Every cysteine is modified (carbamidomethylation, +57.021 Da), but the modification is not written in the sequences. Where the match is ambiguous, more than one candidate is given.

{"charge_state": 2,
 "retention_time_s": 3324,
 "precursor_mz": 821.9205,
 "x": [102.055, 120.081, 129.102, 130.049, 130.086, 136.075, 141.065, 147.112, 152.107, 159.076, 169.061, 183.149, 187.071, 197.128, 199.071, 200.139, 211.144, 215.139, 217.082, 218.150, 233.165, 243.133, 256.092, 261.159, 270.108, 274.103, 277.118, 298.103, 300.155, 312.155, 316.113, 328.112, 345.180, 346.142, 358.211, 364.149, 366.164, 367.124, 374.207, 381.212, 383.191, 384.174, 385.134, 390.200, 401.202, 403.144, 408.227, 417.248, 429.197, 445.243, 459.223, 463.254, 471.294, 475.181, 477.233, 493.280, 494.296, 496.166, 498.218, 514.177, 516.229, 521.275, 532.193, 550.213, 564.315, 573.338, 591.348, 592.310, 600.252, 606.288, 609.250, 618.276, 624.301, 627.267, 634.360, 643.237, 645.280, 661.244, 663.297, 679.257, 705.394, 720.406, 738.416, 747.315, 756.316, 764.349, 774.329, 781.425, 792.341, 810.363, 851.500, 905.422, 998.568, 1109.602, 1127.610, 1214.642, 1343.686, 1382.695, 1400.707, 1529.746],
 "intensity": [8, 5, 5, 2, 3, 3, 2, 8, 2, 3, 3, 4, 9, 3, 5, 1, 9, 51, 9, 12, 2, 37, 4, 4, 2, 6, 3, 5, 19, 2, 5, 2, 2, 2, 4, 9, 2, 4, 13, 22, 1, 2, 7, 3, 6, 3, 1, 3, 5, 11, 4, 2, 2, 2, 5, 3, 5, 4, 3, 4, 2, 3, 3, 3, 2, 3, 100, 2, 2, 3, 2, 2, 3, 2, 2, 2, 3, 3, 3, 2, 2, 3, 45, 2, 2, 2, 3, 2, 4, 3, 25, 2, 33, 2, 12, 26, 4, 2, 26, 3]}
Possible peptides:
1. LEGESEFLFPLYAK: 99%
Mods: none; Formula: C79H115N15O23; Backbone bonds with an ion: 13 of 13; Organism: Homo sapiens; Order not shown by the fragments: none
Peaks accounted for:
  102.06 immonium E
  120.08 immonium F
  129.10 y1-H2O+
  130.09 y1-NH3+
  136.08 immonium Y
  147.11 y1+
  159.08 EG-CO internal
  169.06 EG-H2O internal
  183.15 PL-CO internal
  187.07 EG internal
  199.07 ES-H2O internal
  200.14 y2-H2O+
  211.14 PL internal
  215.14 a2+
  217.08 ES internal
  218.15 y2+
  233.17 FL-CO internal
  243.13 b2+
  256.09 GES-H2O internal
  261.16 FL internal
  274.10 GES internal
  277.12 EF internal
  298.10 EGE-H2O internal
  300.16 b3+
  316.11 EGE internal
  346.14 SEF-H2O internal
  358.21 LFP internal
  364.15 SEF internal
  374.21 PLY internal
  381.21 y3+
  390.20 EFL internal
  401.20 a4+
  403.14 EGES internal
  408.23 FLF internal
  429.20 b4+
  445.24 PLYA internal
  471.29 LFPL internal
  477.23 SEFL internal
  494.30 y4+
  498.22 b5-H2O+
  516.23 b5+
  521.28 FPLY internal
  564.32 y9++
  591.35 y5+
  627.27 b6-H2O+
  738.42 y6+
  764.35 a7+
  774.33 b7-H2O+
  792.34 b7+
  851.50 y7+
  905.42 b8+
  998.57 y8+
  1109.60 y9-H2O+
  1127.61 y9+
  1214.64 y10+
  1343.69 y11+
  1382.70 y12-H2O+
  1400.71 y12+
  1529.75 y13+

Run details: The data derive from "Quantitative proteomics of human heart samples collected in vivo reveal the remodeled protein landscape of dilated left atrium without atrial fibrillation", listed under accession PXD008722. The sample is from Homo sapiens. Recorded for this sample: material: right atrium biopsy; clinical group: mitral valve regurgitation; fraction: 11. Protein digestion was performed with trypsin. The instrument in this experiment was Q Exactive; ions were fragmented by HCD.